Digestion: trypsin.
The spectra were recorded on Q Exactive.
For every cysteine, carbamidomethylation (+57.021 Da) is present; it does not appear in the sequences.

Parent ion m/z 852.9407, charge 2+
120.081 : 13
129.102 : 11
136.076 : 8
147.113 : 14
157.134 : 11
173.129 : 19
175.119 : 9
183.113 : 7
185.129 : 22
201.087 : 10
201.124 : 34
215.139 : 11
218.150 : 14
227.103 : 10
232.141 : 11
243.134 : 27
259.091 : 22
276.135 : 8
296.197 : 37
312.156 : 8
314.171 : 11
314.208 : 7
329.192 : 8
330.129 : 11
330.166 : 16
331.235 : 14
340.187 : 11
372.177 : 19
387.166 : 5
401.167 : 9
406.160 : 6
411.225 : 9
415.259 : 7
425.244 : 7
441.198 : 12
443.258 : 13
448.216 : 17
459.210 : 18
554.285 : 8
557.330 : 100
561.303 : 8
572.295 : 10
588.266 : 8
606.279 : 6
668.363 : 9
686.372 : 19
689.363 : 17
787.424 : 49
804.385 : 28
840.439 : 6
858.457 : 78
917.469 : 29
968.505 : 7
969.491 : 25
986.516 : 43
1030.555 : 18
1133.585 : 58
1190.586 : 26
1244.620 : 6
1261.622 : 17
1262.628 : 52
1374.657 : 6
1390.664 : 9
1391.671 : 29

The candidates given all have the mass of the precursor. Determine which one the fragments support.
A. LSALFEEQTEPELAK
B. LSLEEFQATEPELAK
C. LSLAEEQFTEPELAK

Selected: B, LSLEEFQATEPELAK.

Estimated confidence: high, 99%
Interpreted peaks: 120.081 = imm(F), 129.102 = y1-H2O, 147.113 = y1, 157.134 = int(LA-CO), 173.129 = a2, 183.113 = b2-H2O, 185.129 = int(LA), 201.124 = b2, 215.139 = int(LE-CO), 218.150 = y2, 227.103 = int(EP), 243.134 = int(LE), 259.091 = int(EE), 276.135 = int(FQ), 296.197 = b3-H2O, 312.156 = int(SLE-H2O), 314.171 = int(ELA), 314.208 = b3, 330.166 = int(SLE), 331.235 = y3, 340.187 = int(PEL), 372.177 = int(LEE), 406.160 = int(EEF), 411.225 = int(PELA), 425.244 = b4-H2O, 448.216 = int(FQAT), 459.210 = int(SLEE), 554.285 = b5-H2O, 557.330 = y5, 572.295 = b5, 668.363 = y6-H2O, 686.372 = y6, 787.424 = y7, 840.439 = y8-H2O, 858.457 = y8, 968.505 = y9-H2O, 969.491 = y9-NH3, 986.516 = y9, 1133.585 = y10, 1244.620 = y11-H2O, 1262.628 = y11, 1391.671 = y12